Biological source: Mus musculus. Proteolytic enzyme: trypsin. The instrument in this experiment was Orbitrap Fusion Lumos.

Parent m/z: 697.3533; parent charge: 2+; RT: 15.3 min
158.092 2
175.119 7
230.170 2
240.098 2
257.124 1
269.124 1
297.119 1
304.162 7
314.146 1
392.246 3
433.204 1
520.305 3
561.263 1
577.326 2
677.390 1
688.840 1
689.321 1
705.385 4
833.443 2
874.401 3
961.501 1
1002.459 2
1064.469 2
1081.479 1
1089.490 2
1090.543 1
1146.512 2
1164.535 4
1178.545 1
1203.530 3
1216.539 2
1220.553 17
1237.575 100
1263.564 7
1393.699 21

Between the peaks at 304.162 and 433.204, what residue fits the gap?
Gap of 129.042 observed, consistent with residue mass 129.043 for glutamate (E).

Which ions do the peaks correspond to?
175.119  y1 +R
304.162  y2 +E
433.204  y3 +E
561.263  y4 +Q
689.321  y5 +Q
874.401  y7 +GQ
1002.459  y8 +Q
392.246  b1 +(tmtpro)-S
520.305  b2 +Q
577.326  b3 +G
705.385  b4 +Q
833.443  b5 +Q
961.501  b6 +Q
1090.543  b7 +E
158.092  y1-NH3
677.390  a4
688.840  precursor-NH3^2
1393.699  precursor

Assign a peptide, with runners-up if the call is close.
(tmtpro)-SQGQQQEER (prob. 0.99)

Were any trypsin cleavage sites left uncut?
Zero missed sites.

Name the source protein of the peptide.
Nuclear mitotic apparatus protein 1 (Numa1, E9Q7G0), residues 978 to 986.

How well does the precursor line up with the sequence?
The deviation from the calculated m/z of 697.3532 is +0.2 ppm.

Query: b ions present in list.
b1, b2, b3, b4, b5, b6 and b7.